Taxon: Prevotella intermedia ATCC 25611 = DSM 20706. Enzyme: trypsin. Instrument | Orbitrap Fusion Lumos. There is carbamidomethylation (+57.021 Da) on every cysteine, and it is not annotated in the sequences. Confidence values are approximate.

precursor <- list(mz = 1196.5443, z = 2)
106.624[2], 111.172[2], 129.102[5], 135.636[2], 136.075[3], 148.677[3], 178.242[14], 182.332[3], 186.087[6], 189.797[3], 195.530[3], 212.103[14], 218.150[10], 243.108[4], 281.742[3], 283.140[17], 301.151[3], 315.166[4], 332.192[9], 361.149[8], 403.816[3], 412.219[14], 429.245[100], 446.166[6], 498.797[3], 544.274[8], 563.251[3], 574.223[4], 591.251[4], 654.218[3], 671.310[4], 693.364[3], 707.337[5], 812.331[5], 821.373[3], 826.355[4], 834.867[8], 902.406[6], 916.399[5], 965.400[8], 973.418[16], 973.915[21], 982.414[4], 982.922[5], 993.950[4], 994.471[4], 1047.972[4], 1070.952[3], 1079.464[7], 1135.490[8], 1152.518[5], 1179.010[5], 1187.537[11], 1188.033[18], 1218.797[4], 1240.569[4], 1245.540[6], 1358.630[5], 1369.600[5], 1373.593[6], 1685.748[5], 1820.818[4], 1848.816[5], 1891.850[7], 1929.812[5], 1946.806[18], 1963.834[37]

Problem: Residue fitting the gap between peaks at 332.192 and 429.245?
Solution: Gap 97.053: proline (P), residue mass 97.053.

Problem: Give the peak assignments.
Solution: y(2) = 218.15 | y(3) = 332.19 | y(4) = 429.25 | y(5) = 544.27 | y(6) = 707.34 | y(7) = 821.37 | y(11) = 1240.57 | y(18)^2 = 993.95 | b(2) = 186.09 | b(3) = 243.11 | b(6) = 591.25 | b(11) = 1152.52 | b(16) = 1685.75 | b(17) = 1848.82 | b(18) = 1963.83 | b(18)^2 = 982.41 | y(1)-H2O = 129.10 | y(3)-NH3 = 315.17 | y(4)-NH3 = 412.22 | b(5)-NH3 = 446.17 | b(6)-NH3 = 574.22 | b(11)-NH3 = 1135.49 | b(13)-NH3 = 1369.60 | b(16)-NH3^2 = 834.87 | b(17)-NH3^2 = 916.40 | b(18)-NH3 = 1946.81 | b(18)-H2O^2 = 973.42 | b(18)-NH3^2 = 973.92 | b(20)-NH3^2 = 1079.46 | a(17) = 1820.82 | p-H2O^2 = 1187.54 | p-NH3^2 = 1188.03 | int(PN) = 212.10 | int(PNA) = 283.14 | imm(Y) = 136.08 | b(18)^2 13C = 982.92

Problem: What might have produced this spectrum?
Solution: QGGYGQQGGYRPHNANYDPNAK
Estimated confidence: very high, 99%

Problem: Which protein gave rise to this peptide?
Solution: Pseudouridine synthase (CTM62_03555, A0A2D3L5P7), residues 226 to 247; the same sequence is also encoded elsewhere (other genes: 9).

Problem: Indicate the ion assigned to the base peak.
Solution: m/z 429.245 is assigned as y(4), that is, the last 4 residues (PNAK), charge 1+.